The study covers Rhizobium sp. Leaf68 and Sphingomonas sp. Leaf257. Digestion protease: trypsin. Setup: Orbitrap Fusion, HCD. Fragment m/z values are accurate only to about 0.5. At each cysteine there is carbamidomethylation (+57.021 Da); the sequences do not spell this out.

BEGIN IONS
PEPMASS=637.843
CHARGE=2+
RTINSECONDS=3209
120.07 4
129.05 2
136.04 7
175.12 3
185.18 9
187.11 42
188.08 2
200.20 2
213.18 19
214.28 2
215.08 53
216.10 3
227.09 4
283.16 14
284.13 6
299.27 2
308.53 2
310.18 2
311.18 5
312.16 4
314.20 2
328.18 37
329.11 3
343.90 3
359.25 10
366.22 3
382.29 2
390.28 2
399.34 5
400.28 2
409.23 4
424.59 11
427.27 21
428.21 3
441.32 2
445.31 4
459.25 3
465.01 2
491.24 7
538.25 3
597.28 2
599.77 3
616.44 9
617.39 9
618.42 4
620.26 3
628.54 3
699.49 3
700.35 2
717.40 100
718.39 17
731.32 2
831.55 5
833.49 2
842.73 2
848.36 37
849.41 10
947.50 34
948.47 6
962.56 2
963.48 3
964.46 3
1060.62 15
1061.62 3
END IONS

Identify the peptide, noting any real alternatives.
TIIVMPETQSR (confidence 0.99)

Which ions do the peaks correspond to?
175.12: y1 | 187.11: a2 | 215.08: b2 | 310.18: b3-18 | 328.18: b3 | 359.25: y6^2 | 390.28: y3 | 399.34: a4 | 409.23: b4-18 | 424.59: y7^2 | 427.27: b4 | 428.21: b4 13C | 491.24: y4 | 620.26: y5 | 717.40: y6 | 718.39: y6 13C | 848.36: y7 | 849.41: y7 13C | 947.50: y8 | 948.47: y8 13C | 1060.62: y9 | 1061.62: y9 13C

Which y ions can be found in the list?
y1, y3, y4, y5, y6, y7, y8 and y9.

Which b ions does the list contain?
b2, b3 and b4.